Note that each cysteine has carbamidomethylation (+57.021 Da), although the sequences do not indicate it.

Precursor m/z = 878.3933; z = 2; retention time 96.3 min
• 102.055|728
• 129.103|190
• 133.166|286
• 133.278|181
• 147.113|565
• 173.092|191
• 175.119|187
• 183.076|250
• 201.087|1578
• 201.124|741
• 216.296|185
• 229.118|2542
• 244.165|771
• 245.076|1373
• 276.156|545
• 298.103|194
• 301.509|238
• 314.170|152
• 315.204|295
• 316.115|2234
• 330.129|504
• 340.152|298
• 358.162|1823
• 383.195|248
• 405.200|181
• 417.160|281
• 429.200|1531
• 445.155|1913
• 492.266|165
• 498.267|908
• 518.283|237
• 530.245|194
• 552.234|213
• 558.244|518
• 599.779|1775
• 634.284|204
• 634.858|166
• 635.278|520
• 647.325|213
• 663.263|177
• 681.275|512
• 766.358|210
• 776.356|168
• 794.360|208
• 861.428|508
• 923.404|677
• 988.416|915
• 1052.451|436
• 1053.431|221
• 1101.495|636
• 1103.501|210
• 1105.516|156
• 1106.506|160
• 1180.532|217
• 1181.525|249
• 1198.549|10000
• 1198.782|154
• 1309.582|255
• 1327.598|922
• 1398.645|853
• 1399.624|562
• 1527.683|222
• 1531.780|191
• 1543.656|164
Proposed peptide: IDEAEPLN(-17.03)DEELEEK
Estimated confidence: 0.70
Other possibilities: none in contention
Observed mass: 1754.772 Da
Identified fragments: 1198.549 y10; 229.118 b2; 316.115 internal DEA; 445.155 internal DEAE; 358.162 b3; 599.779 y10 2+; 201.087 internal EA; 429.200 b4; 245.076 internal DE; 1327.598 y11; 988.416 y8; 1398.645 y12; 201.124 a2; 102.055 imm E; 1101.495 y9; 147.113 y1; 276.156 y2; 558.244 b5; 681.275 internal PLN(-17.03)DEE; 330.129 internal EAE; 340.152 b3-H2O; 1309.582 y11-H2O; 183.076 internal EA-H2O; 1181.525 y10-NH3; 518.283 y4; 1527.683 y13; 1180.532 y10-H2O; 552.234 internal PLN(-17.03)DE; 647.325 y5; 530.245 a5; 298.103 internal DEA-H2O; 173.092 internal EA-CO; 129.103 y1-H2O; 405.200 y3

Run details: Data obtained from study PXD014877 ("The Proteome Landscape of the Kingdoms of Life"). Sample details: organism: Gallus gallus; fraction: high-pH fraction 7. Proteolytic enzyme: trypsin. Acquired on Q Exactive with HCD.